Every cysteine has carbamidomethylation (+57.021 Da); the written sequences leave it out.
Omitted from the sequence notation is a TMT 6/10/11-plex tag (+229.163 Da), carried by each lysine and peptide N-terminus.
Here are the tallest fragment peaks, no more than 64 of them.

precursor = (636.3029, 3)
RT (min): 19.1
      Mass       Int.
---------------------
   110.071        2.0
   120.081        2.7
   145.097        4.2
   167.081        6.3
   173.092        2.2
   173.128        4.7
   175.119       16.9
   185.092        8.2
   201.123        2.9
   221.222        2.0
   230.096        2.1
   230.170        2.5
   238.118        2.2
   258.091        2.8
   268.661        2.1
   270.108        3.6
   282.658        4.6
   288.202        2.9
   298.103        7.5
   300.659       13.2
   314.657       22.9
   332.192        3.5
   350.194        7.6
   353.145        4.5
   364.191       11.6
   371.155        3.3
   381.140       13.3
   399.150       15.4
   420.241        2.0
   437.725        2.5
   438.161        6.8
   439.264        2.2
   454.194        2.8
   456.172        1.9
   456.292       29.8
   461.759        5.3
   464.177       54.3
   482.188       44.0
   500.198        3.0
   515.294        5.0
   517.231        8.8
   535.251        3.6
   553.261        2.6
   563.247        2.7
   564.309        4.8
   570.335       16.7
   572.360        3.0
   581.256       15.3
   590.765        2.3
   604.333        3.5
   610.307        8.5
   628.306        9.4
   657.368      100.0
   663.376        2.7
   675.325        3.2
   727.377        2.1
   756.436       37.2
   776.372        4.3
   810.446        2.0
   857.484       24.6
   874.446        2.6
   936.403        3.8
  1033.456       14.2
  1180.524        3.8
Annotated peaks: 110.07: imm. H | 120.08: imm. F | 175.12: y(1) | 230.17: cleaved tag | 314.66: b(3)^2+ | 364.19: b(4)^2+ | 437.73: b(5)^2+ | 515.29: y(5) | 517.23: y(9)^2+ | 564.31: b(3)-CH4SO | 590.77: y(10)^2+ | 628.31: b(3) | 663.38: b(4)-CH4SO | 675.33: y(6) | 727.38: b(4) | 776.37: y(7) | 810.45: b(5)-CH4SO | 874.45: b(5) | 936.40: y(8) | 1033.46: y(9) | 1180.52: y(10)
Sequence: M[+15.9949]NHVFPCTCPTAAR
Match probability: 99%
Modified residues: oxidation on M1 | Monoisotopic mass: 1905.8851 Da | Explained intensity: 21% | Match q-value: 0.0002

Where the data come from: Organism: Oceanidesulfovibrio marinus. Sample details: run type: fraction series; strain: CS1; material: cells. For digestion, trypsin was used. Fragment spectra were generated by HCD and measured on Q Exactive Plus.